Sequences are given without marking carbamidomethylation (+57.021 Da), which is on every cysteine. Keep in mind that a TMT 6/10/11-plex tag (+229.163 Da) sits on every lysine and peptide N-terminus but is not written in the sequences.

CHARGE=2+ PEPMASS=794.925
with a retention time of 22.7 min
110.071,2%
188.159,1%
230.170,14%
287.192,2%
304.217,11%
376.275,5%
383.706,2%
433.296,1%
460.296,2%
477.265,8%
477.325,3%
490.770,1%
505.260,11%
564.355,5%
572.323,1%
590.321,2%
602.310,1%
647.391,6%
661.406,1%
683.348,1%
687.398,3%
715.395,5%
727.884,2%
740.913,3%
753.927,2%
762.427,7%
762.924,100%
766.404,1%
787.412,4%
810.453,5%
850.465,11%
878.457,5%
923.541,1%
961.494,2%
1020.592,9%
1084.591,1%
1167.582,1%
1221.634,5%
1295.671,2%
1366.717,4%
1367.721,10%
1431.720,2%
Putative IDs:
#1 GW[+31.9898]PLYM[+15.9949]STK, 90%
Mods: dioxidation on W2 and oxidation on M6 | Chemical formula: C67[13C]8H115N13[15N]2O20S | Bond coverage: 8 of 8 | Protein match: Isocitrate dehydrogenase [NADP] (IDH1, A0A8V0ZPK4) | Residues: 233-241 | Stretches of unproven order: none
Peaks accounted for: 230.17 = intact tag | 287.19 = b(1) | 376.28 = y(1) | 460.30 = y(2)-NH3 | 477.27 = a(2) | 477.33 = y(2) | 505.26 = b(2) | 564.36 = y(3) | 602.31 = b(3) | 647.39 = y(4)-CH4SO | 687.40 = a(4) | 715.40 = b(4) | 762.92 = p-CH4SO++ | 810.45 = y(5)-CH4SO | 850.47 = a(5) | 878.46 = b(5) | 923.54 = y(6)-CH4SO | 961.49 = b(6)-CH4SO | 1020.59 = y(7)-CH4SO | 1084.59 = y(7)

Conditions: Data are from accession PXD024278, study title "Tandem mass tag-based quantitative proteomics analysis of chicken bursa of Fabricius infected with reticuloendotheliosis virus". The sample analysed here came from Gallus gallus. Bursa ground in liquid nitrogen, TCA/acetone precipitation, SDS lysis, trypsin digestion, TMT labelling and pooling, high-pH reversed-phase fractionation into 6 fractions; nanoLC (EASY-nLC 1000) Q Exactive Plus DDA. The sample: strain: specific-pathogen-free chicken; material: bursa of Fabricius; fraction: 8. Proteolysis: trypsin. Acquisition: HCD on Q Exactive Plus.